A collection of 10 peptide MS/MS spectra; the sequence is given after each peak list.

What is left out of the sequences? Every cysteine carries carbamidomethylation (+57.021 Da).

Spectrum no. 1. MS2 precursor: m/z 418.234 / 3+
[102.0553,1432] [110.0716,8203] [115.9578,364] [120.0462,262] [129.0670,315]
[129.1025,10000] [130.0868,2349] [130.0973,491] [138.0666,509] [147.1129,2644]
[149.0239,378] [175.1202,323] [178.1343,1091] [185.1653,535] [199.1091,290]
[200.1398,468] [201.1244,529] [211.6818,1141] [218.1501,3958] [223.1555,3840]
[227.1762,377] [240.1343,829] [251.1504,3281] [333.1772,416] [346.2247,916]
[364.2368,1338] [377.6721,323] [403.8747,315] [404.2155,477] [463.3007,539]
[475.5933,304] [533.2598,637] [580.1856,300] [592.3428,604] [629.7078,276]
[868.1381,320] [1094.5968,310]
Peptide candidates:
1. HILVEKEADAK, probability 99%
Formula: C55H93N15O18; Matched intensity: 83%; Backbone bonds with an ion: 9 of 10; Protein match: peptidylprolyl isomerase (H16_A1514, Q0KBH5); Species: Cupriavidus necator; Order taken from the database: H1-I2
What each peak is: 102.06 immonium E; 110.07 immonium H; 129.10 y1-18; 130.09 y1-17; 147.11 y1; 200.14 y2-18; 201.12 y2-17; 218.15 y2; 223.16 a2; 227.18 int. IL; 251.15 b2; 333.18 y3; 346.22 b3-18; 364.24 b3; 404.22 y4; 463.30 b4; 533.26 y5; 592.34 b5

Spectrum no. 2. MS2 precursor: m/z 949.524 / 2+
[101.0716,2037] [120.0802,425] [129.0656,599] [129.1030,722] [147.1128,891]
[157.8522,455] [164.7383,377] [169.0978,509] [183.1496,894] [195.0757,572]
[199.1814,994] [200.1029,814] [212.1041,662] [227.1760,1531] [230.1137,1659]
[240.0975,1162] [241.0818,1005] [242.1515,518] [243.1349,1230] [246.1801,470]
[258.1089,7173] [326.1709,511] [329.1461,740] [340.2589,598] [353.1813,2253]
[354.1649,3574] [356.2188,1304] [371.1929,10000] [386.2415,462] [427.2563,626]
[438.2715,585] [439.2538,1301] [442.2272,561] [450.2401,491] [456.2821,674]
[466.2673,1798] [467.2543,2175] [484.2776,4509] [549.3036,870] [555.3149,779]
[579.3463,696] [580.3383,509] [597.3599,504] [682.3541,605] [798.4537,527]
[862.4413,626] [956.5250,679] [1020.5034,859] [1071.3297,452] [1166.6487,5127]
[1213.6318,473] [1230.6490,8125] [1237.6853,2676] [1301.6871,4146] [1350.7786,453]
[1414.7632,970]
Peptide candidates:
1. QELLIAPISAGQQVGM[+15.9949]VK, probability 99%
Formula: C83H144N22O26S; Matched intensity: 86%; Backbone bonds with an ion: 11 of 17; Protein match: serine-type D-Ala-D-Ala carboxypeptidase (dac, Q0KEW8); Species: Cupriavidus necator; Order taken from the database: Q1-E2, P7-I8, S9-A10, G11-Q13, G15-M16
What each peak is: 101.07 a1; 129.07 int. AG; 129.10 y1-18; 147.11 y1; 169.10 int. AP; 199.18 int. LL-28; 227.18 int. LL; 230.11 a2; 240.10 b2-18; 241.08 b2-17; 243.13 int. EL; 246.18 y2; 258.11 b2; 340.26 int. LLI; 353.18 b3-18; 354.16 b3-17; 356.22 int. ELL; 371.19 b3; 386.24 y4-64; 450.24 y4; 456.28 a4; 466.27 b4-18; 467.25 b4-17; 484.28 b4; 549.30 y5; 579.35 b5-18; 580.34 b5-17; 597.36 b5; 862.44 y8; 1020.50 y10; 1166.65 y12-64; 1213.63 y12-17; 1230.65 y12; 1237.69 y13-64; 1301.69 y13; 1350.78 y14-64; 1414.76 y14

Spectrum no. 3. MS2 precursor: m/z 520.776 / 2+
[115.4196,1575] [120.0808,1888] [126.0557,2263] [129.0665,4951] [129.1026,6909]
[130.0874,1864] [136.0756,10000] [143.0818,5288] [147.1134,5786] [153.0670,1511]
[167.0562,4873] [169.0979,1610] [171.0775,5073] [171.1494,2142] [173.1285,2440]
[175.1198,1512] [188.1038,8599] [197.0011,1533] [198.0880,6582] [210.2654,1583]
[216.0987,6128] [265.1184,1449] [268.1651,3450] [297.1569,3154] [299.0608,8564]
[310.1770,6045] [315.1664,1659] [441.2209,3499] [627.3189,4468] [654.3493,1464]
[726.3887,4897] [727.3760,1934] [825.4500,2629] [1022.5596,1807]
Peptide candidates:
1. NTVVSVMYK, probability 99%
Formula: C46H77N11O14S; Matched intensity: 56%; Backbone bonds with an ion: 6 of 8; Order taken from the database: N1-T2, S5-V6
What each peak is: 129.10 y1-18; 130.09 y1-17; 136.08 immonium Y; 147.11 y1; 188.10 a2; 198.09 b2-18; 216.10 b2; 297.16 b3-18; 310.18 y2; 315.17 b3; 441.22 y3; 627.32 y5; 726.39 y6; 825.45 y7

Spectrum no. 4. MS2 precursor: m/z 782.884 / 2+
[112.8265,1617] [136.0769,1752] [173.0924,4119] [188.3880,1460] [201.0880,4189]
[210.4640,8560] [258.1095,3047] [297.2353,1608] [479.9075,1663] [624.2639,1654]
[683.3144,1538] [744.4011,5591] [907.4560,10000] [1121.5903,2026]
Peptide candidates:
1. AEGADTLYGLEVNGR, probability 90%
Formula: C66H105N19O25; Matched intensity: 63%; Backbone bonds with an ion: 5 of 14; Protein match: Diaminopimelate epimerase (dapF, Q0KF42); Species: Cupriavidus necator; Order taken from the database: A1-E2, A4-D5, T6-L7, G9-R15
What each peak is: 136.08 immonium Y; 173.09 a2; 201.09 b2; 258.11 b3; 744.40 y7; 907.46 y8; 1121.59 y10

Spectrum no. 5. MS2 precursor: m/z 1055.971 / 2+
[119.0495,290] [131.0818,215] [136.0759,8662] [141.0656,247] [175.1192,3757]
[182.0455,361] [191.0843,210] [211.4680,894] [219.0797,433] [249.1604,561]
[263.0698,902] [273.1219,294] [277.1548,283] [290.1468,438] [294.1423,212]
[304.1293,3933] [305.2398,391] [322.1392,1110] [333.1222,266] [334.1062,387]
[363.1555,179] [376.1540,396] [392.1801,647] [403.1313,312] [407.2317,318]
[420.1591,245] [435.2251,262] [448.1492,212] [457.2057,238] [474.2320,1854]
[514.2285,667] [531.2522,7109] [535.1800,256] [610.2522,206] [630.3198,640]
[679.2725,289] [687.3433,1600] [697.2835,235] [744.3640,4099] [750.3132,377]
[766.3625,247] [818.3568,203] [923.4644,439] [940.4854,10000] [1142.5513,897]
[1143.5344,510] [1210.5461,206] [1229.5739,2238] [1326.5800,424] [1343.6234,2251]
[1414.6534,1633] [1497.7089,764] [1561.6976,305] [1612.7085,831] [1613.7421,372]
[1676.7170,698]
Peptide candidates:
1. GTYLDM[+15.9949]ANSSDPVGGVGPSDR, probability 99%
Formula: C86H135N25O35S; Matched intensity: 91%; Backbone bonds with an ion: 15 of 20; Protein match: OmpW family protein (ompW2, Q0K538); Species: Cupriavidus necator; Order taken from the database: G1-Y3, S10-D11, P12-V13, P18-S19
What each peak is: 131.08 a2; 136.08 immonium Y; 141.07 b2-18; 175.12 y1; 191.08 int. M[+15.9949]A-28; 219.08 int. M[+15.9949]A; 249.16 int. YL-28; 263.07 int. DM[+15.9949]; 273.12 y2-17; 277.15 int. YL; 290.15 y2; 294.14 a3; 304.13 b3-18; 322.14 b3; 333.12 int. M[+15.9949]AN; 334.11 int. DM[+15.9949]A; 376.15 int. LDM[+15.9949]; 392.18 int. YLD; 407.23 a4; 435.23 b4; 448.15 int. DM[+15.9949]AN; 457.21 y4-17; 474.23 y4; 514.23 y5-17; 531.25 y5; 630.32 y6; 679.27 b6-18; 687.34 y7; 697.28 b6; 744.36 y8; 750.31 b7-18; 923.46 y10-17; 940.49 y10; 1142.55 y12; 1229.57 y13; 1326.58 y14-17; 1343.62 y14; 1414.65 y15; 1561.70 y16; 1676.72 y17

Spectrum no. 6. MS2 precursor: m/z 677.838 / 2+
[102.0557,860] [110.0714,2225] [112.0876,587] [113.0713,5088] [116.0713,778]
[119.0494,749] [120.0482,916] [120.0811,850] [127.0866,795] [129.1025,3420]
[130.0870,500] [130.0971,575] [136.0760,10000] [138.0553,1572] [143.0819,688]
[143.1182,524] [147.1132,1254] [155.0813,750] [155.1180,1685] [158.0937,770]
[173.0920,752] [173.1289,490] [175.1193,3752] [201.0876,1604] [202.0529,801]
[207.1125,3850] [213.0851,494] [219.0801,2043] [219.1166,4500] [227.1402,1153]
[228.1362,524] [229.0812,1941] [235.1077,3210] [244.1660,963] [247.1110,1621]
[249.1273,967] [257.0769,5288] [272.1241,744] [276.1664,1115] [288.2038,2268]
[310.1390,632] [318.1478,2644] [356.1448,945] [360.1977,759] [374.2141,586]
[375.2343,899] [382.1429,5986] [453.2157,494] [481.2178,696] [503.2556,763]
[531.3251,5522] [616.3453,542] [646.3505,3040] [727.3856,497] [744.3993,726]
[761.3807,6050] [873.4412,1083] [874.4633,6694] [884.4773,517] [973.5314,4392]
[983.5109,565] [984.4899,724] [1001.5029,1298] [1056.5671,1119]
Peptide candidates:
1. YAM[+15.9949]VIDDGVVTR, probability 99%
Formula: C58H95N15O20S; Matched intensity: 58%; Backbone bonds with an ion: 9 of 11; Protein match: Glutathione-dependent peroxiredoxin (H16_A3267, Q0K6N0); Species: Cupriavidus necator; Order taken from the database: Y1-A2, G8-V9
What each peak is: 112.09 immonium R-17; 136.08 immonium Y; 158.09 y1-17; 175.12 y1; 207.11 a2; 219.08 int. AM[+15.9949]; 219.12 int. M[+15.9949]V-28; 235.11 b2; 247.11 int. M[+15.9949]V; 272.12 int. DGV; 276.17 y2; 318.15 int. AM[+15.9949]V; 360.20 int. M[+15.9949]VI; 375.23 y3; 382.14 b3; 531.33 y5; 646.35 y6; 761.38 y7; 874.46 y8; 973.53 y9; 1056.57 y10-64

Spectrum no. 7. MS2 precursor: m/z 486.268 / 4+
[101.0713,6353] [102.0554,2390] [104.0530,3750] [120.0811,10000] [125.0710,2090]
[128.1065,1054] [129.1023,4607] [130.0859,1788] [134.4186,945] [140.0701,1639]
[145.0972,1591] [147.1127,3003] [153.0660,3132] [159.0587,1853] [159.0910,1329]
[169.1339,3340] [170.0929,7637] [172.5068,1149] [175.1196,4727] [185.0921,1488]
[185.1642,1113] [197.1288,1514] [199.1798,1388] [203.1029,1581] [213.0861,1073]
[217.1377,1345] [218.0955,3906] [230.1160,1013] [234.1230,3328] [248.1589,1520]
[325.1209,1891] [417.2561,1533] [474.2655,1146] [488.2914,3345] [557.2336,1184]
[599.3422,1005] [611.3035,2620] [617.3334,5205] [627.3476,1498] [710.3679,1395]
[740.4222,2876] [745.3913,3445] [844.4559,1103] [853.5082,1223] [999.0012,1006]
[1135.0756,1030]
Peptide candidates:
1. NMLIDRELLVQEANKR, probability 90%
Formula: C82H144N26O26S; Matched intensity: 32%; Backbone bonds with an ion: 6 of 15; Protein match: peptidylprolyl isomerase (H16_A1514, Q0KBH5); Species: Cupriavidus necator; Order taken from the database: N1-L9, N14-K15
What each peak is: 101.07 immonium Q; 102.06 immonium E; 104.05 immonium M; 175.12 y1; 218.10 a2; 417.26 y3; 488.29 y4; 599.34 b10^2; 617.33 y5; 745.39 y6; 844.46 y7

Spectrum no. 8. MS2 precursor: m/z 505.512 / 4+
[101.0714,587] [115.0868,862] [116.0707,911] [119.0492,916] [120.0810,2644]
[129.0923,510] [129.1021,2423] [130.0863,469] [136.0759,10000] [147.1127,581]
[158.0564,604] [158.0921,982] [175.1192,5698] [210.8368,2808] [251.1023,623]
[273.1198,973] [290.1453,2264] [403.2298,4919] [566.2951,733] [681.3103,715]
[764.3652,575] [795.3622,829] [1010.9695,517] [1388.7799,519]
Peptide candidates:
1. IRDAEREQILNDYLDR, probability 90%
Formula: C85H139N27O30; Matched intensity: 63%; Backbone bonds with an ion: 5 of 15; Protein match: Transcription termination/antitermination protein NusA (nusA, Q0K9B8); Species: Cupriavidus necator; Order taken from the database: I1-L10, N11-D12
What each peak is: 101.07 immonium Q; 136.08 immonium Y; 158.09 y1-17; 175.12 y1; 273.12 y2-17; 290.15 y2; 403.23 y3; 566.30 y4; 795.36 y6

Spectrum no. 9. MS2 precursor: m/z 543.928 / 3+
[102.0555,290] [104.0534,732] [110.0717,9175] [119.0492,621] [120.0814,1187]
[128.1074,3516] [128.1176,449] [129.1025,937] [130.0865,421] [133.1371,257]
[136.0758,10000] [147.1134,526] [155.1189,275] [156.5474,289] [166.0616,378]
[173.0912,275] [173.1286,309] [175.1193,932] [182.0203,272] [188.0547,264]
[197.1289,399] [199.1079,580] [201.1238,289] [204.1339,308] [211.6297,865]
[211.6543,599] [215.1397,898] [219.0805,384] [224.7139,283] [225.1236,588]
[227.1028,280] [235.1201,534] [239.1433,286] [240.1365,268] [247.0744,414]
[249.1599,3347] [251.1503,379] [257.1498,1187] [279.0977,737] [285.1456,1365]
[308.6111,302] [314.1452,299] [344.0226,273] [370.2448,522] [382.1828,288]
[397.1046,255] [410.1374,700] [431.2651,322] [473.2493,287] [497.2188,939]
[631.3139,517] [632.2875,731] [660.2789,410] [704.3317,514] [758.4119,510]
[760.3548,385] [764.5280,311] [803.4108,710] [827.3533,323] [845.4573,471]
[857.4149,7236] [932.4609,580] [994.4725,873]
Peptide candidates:
1. LYDMIHPEASGSGPR, probability 90%
Formula: C70H108N20O23S; Matched intensity: 62%; Backbone bonds with an ion: 6 of 14; Protein match: Peroxiredoxin (H16_B2239, Q0JZ03); Species: Cupriavidus necator; Order taken from the database: L1-I5, A9-S10, G11-P14
What each peak is: 102.06 immonium E; 104.05 immonium M; 110.07 immonium H; 136.08 immonium Y; 175.12 y1; 199.11 int. PE-28; 219.08 int. DM-28; 227.10 int. PE; 235.12 int. HP; 247.07 int. DM; 249.16 a2; 251.15 int. IH; 279.10 int. YD; 410.14 int. YDM; 473.25 y5; 497.22 int. DMIH; 631.31 y7; 760.35 y8; 857.41 y9; 994.47 y10

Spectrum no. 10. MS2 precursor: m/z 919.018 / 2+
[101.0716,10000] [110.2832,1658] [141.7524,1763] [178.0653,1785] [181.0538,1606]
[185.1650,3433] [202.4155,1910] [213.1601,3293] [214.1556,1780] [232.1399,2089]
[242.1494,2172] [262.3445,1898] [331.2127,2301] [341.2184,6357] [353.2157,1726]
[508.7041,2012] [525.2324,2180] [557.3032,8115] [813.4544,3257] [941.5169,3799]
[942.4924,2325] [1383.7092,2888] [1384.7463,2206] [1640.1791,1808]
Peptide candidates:
1. VLQLGNTGLGAGAKPEVGR, probability 90%
Formula: C79H137N25O25; Matched intensity: 64%; Backbone bonds with an ion: 7 of 18; Protein match: Cell division protein FtsZ (ftsZ, Q0K6M9); Species: Cupriavidus necator; Order taken from the database: V1-L2, L4-L9, G10-A11, G12-K14, P15-E16, G18-R19
What each peak is: 101.07 immonium Q; 185.17 a2; 213.16 b2; 214.16 int. LQ-28; 232.14 y2; 242.15 int. LQ; 331.21 y3; 341.22 b3; 557.30 y5; 813.45 y8; 941.52 y10

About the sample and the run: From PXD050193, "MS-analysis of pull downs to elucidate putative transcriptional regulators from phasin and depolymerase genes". Taxonomy: Cupriavidus necator H16. Digestion of the proteins employed trypsin. Source instrument: Q Exactive HF. The peak lists were processed by MaxQuant, which moves fragments of known charge to their 1+ m/z.